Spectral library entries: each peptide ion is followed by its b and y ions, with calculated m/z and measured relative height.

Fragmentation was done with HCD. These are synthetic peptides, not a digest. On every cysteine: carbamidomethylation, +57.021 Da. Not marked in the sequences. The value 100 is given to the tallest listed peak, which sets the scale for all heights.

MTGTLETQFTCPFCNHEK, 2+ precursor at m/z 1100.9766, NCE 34
147.113 6 y1
233.095 33 b2
276.155 8 y2
290.117 10 b3
391.165 16 b4
413.214 22 y3
527.257 20 y4
687.288 20 y5
834.356 18 y6
931.409 100 y7
1091.440 45 y8
1192.487 46 y9
1339.556 50 y10
1467.614 12 y11
1568.662 20 y12
1697.705 10 y13

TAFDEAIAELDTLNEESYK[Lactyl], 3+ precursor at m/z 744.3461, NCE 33
110.071 12 y1^2
173.092 100 b2
320.160 20 b3
435.187 34 b4
564.230 19 b5
635.267 98 b6
748.351 57 b7
819.388 66 b8
1412.643 27 y11
1483.680 31 y12

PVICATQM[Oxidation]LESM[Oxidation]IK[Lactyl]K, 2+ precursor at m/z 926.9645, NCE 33
147.113 11 y1
197.128 100 b2
310.213 24 b3
347.229 30 y2
460.313 9 y3
607.348 4 y4
694.380 22 y5
823.423 9 y6
853.912 2 b14^2
936.507 13 y7
1083.542 6 y8
1211.601 5 y9
1312.649 9 y10
1383.686 6 y11

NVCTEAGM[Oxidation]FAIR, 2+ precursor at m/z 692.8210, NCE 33
175.119 49 y1
214.119 84 b2
288.203 20 y2
359.240 22 y3
391.205 3 y7^2
506.309 31 y4
653.344 9 y5
710.365 82 y6
781.403 100 y7
910.445 79 y8
1011.493 86 y9
1210.523 9 b11